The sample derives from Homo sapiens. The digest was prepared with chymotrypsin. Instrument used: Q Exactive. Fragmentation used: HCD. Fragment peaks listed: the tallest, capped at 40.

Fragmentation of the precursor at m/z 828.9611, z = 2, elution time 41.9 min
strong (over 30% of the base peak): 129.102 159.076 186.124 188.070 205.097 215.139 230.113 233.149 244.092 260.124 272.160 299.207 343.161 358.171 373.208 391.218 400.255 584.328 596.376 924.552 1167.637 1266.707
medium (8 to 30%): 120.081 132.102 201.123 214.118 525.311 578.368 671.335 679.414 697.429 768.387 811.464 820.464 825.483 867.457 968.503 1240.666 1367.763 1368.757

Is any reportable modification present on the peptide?
None.

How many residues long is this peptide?
16 residues in total.

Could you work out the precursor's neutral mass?
(m/z − 1.00728) × 2 = 1655.908 Da.

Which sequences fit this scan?
#1 LGKTPVTQVNEVTGTL, probability 99%

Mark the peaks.
y1 = 132.102; internal TG = 159.076; internal GK = 186.124; internal VT = 201.123; internal VN = 214.118; y2-H2O = 215.139; internal TQ = 230.113; y2 = 233.149; internal NE = 244.092; internal TGT = 260.124; y3-H2O = 272.160; b3 = 299.207; internal VNE = 343.161; y4-H2O = 373.208; y4 = 391.218; b4 = 400.255; b6-H2O = 578.368; b11^2+ = 584.328; b6 = 596.376; b7-H2O = 679.414; b7 = 697.429; b8 = 825.483; b9 = 924.552; b11 = 1167.637; b12 = 1266.707; b13 = 1367.763; b13 isotope = 1368.757

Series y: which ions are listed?
y1, y2 and y4.

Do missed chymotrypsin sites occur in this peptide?
1, namely after L1.

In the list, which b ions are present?
b3, b4, b6, b7, b8, b9, b11, b12 and b13.